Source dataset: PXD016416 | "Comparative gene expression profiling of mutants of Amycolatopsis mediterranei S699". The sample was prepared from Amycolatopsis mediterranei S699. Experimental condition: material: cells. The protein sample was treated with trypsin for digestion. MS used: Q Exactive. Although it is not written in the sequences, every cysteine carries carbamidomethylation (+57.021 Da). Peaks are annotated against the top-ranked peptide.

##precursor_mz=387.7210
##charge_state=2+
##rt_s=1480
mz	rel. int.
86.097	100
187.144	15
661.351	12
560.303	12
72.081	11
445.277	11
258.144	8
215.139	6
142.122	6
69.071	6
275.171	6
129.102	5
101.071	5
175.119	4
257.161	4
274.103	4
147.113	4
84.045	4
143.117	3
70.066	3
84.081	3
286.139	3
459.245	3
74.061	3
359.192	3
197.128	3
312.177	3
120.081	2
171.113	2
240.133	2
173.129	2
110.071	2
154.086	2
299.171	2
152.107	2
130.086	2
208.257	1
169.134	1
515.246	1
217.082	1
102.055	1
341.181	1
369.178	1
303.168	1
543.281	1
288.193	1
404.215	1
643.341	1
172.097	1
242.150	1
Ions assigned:
* 147.113 = y1
* 275.171 = y2
* 445.277 = y4
* 560.303 = y5
* 661.351 = y6
* 215.139 = b2
* 129.102 = y1-18
* 130.086 = y1-17
* 257.161 = y2-18
* 258.144 = y2-17
* 543.281 = y5-17
* 643.341 = y6-18
* 197.128 = b2-18
* 369.178 = b4-18
* 187.144 = a2
* 143.117 = internal-GL-28
* 171.113 = internal-GL
* 217.082 = internal-TD
* 242.150 = internal-LQ
* 274.103 = internal-TDG
* 286.139 = internal-DGL
* 299.171 = internal-GLQ
* 74.061 = imm(T)
* 84.045 = imm(Q-17)
* 84.081 = imm(K-17)
* 86.097 = imm(L/I)
* 101.071 = imm(Q)
Peptide: ITDGLQK 0.98
Intensity explained: 78% | Bonds covered: 5 of 6 | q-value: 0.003 | From protein: Pyruvate dehydrogenase E1 component subunit beta (RAM_47270, A0A9R0UE81) | Residues: 43-49 | Measured neutral mass: 773.427 Da | Order taken from the database: G4-L5